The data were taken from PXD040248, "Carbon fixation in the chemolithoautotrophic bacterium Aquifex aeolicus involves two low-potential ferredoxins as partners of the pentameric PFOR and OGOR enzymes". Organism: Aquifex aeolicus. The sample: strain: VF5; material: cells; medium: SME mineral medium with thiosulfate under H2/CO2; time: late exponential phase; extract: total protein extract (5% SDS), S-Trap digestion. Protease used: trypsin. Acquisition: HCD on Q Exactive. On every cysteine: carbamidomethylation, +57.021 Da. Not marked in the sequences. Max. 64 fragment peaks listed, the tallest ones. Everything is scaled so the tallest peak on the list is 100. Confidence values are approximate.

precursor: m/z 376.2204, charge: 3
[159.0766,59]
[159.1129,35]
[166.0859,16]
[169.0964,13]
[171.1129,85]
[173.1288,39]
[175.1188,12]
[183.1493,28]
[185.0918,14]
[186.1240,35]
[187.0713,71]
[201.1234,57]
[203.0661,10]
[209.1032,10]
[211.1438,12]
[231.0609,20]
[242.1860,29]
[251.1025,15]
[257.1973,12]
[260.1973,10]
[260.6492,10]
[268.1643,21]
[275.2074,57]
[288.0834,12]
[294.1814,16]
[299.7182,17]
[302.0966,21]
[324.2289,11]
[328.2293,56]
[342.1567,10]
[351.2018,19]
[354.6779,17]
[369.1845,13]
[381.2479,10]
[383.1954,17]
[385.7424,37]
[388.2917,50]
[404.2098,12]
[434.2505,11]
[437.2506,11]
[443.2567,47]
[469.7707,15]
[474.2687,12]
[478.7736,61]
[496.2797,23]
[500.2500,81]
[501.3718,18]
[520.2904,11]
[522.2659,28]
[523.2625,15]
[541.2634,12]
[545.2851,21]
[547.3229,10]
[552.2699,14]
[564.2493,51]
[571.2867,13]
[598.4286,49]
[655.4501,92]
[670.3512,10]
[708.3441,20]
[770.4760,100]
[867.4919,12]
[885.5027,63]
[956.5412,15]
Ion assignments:
  275.2074 y2
  388.2917 y3
  501.3718 y4
  598.4286 y5
  299.7182 y5^2
  655.4501 y6
  328.2293 y6^2
  770.4760 y7
  385.7424 y7^2
  885.5027 y8
  443.2567 y8^2
  956.5412 y9
  478.7736 y9^2
  171.1129 b2
  257.1973 y2-18
  867.4919 y8-18
  434.2505 y8-18^2
  469.7707 y9-18^2
  159.0766 AD-28 internal
  183.1493 PI-28 internal
  187.0713 AD internal
  203.0661 DD-28 internal
  211.1438 PI internal
  231.0609 DD internal
  242.1860 LK internal
  268.1643 GPI internal
  288.0834 DDG internal
  302.0966 ADD internal
  324.2289 PIL internal
  381.2479 GPIL internal
  383.1954 DGPI internal
Peptide matches: {"AVADDGPILKK": "99%"}
Mods: none
Elemental formula: C50H87N13O16
Calculated mass: 1125.6394 Da
Precursor mass error: -0.0 ppm
Intensity explained: 62%
Organism: Aquifex aeolicus
Precursor neutral mass: 1125.639 Da
Residues whose order the peaks leave open: A1-V2